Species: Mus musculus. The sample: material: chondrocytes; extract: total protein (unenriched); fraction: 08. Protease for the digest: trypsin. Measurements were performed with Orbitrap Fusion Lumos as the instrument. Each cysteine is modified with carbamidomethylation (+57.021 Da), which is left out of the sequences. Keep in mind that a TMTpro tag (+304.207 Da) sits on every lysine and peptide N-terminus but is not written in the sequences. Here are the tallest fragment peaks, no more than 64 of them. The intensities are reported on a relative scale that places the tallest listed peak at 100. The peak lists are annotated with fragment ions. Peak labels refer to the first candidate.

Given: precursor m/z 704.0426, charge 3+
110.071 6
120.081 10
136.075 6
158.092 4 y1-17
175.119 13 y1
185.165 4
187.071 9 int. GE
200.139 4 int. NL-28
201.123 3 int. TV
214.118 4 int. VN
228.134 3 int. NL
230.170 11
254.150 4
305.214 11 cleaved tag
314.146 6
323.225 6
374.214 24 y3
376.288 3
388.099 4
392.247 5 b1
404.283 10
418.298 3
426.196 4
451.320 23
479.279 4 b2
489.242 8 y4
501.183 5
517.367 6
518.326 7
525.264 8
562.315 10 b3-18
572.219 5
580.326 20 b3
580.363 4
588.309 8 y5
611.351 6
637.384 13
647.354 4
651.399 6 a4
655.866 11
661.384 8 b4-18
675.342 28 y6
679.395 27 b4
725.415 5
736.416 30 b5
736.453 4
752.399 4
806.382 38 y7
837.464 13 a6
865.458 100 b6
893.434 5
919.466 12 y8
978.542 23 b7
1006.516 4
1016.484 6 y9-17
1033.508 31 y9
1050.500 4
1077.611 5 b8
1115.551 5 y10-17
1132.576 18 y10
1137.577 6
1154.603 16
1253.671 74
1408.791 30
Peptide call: SSTVGEIVNLMSVDAQR 0.99
Modified residues: only the fixed ones
Elemental formula: C82[13C]7H153N23[15N]2O31S
Cleavages seen: 15 of 16
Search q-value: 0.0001
From protein: Multidrug resistance-associated protein 1 (Abcc1, O35379)
Location: 418-434
Taxon: Mus musculus